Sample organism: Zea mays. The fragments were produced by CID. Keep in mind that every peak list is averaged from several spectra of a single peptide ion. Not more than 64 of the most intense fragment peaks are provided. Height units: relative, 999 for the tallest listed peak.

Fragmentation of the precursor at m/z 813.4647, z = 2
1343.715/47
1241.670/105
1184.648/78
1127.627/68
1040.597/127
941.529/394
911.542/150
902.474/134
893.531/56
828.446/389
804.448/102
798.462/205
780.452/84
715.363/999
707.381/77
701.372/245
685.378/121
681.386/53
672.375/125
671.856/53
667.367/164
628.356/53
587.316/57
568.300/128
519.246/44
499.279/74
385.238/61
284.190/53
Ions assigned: 519.246 (y5), 715.363 (y7 +PV), 828.446 (y8 +L), 941.529 (y9 +L), 1040.597 (y10 +V), 1127.627 (y11 +S), 1184.648 (y12 +G), 1241.670 (y13 +G), 671.856 (y14++ +T), 707.381 (y15++ +A), 284.190 (b3 +VLA), 385.238 (b4 +T), 499.279 (b6 +GG), 685.378 (b8 +SV), 798.462 (b9 +L), 911.542 (b10 +L), 568.300 (b7-H2O), 667.367 (b8-H2O), 780.452 (b9-H2O), 893.531 (b10-H2O), 804.448 (precursor-H2O++)
Putative peptide: VLATGGSVLLPVDTAGR
Est. probability: 0.99
Modified residues: none
Calculated mass: 1624.9148 Da
Matched intensity: 83%
Order not shown by the fragments: V1-L2, P11-V12, D13-R17